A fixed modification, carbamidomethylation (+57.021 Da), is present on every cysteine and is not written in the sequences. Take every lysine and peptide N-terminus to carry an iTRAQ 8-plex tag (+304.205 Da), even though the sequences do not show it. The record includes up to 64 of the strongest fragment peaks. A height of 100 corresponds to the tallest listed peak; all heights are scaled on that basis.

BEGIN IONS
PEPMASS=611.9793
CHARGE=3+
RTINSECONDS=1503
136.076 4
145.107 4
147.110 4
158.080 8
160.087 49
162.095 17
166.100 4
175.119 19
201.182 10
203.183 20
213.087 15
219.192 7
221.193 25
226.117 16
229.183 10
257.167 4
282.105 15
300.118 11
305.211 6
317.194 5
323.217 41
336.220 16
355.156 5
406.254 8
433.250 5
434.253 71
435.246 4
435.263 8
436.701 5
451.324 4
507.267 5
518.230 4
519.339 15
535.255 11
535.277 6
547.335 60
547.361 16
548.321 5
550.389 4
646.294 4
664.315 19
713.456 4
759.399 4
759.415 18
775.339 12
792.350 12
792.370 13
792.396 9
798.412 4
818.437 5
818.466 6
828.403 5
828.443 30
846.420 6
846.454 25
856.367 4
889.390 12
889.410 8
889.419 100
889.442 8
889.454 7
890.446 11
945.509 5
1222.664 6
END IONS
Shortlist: {"ELPDSVPQECTVR": "99%"}
Modified residues: only the fixed ones
Elemental formula: C70[13C]7H128N21[15N]O27S
Monoisotopic mass: 1832.9245 Da
Error: -4.6 ppm
Share of listed intensity explained: 55%
Bonds covered: 9 of 12
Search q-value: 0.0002
From protein: Myoferlin (Myof, Q69ZN7)
Location: 1531-1543
Species: Mus musculus
Neutral mass: 1832.916 Da
Fragment annotation: 175.119 -> y1, 213.087 -> internal-PD, 226.117 -> internal-PQ, 282.105 -> internal-PDS-H2O, 300.118 -> internal-PDS, 305.211 -> intact tag, 406.254 -> a1, 434.253 -> b1, 436.701 -> y7-NH3(2+), 518.230 -> y4-NH3, 519.339 -> a2, 535.255 -> y4, 547.335 -> b2, 646.294 -> y5-H2O, 664.315 -> y5, 759.415 -> b4, 775.339 -> y6-NH3, 792.370 -> y6, 828.443 -> b5-H2O, 846.454 -> b5, 889.419 -> y7, 945.509 -> b6

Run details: Organism(s): Mus musculus. Recorded for this sample: material: cultured fibroblast cells; time: 24 h treatment; medium: DMEM with 10% fetal bovine serum; mixed in run: normal NIH-3T3 and Ras-transformed NIH-3T3 cells treated with vehicle (DMSO), geldanamycin, PU-H71 or pochoxime A. The digestion used trypsin. Analysis was carried out on TripleTOF 5600.